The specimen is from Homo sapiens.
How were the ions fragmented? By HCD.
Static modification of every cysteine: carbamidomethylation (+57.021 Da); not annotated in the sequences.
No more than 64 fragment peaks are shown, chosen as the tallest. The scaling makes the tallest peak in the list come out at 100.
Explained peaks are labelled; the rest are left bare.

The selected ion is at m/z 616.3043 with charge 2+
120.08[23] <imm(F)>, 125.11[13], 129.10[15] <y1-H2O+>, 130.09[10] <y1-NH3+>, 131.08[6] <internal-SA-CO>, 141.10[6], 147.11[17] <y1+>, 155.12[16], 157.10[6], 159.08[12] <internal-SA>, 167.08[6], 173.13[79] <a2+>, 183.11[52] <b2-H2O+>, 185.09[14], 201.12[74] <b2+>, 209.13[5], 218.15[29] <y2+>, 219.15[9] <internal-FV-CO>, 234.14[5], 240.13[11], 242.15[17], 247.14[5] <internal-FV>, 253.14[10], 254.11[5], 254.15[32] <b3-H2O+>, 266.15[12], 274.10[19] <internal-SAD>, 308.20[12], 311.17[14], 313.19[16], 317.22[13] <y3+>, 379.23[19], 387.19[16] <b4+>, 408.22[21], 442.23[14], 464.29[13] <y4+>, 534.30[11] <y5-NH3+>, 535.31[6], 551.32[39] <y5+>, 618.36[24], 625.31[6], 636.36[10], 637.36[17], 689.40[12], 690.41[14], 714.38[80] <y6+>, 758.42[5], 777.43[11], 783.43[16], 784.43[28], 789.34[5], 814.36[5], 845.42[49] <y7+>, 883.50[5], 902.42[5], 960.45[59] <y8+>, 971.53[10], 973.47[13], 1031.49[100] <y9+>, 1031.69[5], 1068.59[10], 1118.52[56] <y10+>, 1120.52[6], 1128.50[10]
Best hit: LSADMYSFVAK
Confidence in the match: firm
Theoretical neutral mass: 1230.5955 Da | Precursor mass error: -1.1 ppm | Matched intensity: 65% | Bond coverage: 10 of 10 | Precursor neutral mass: 1230.594 Da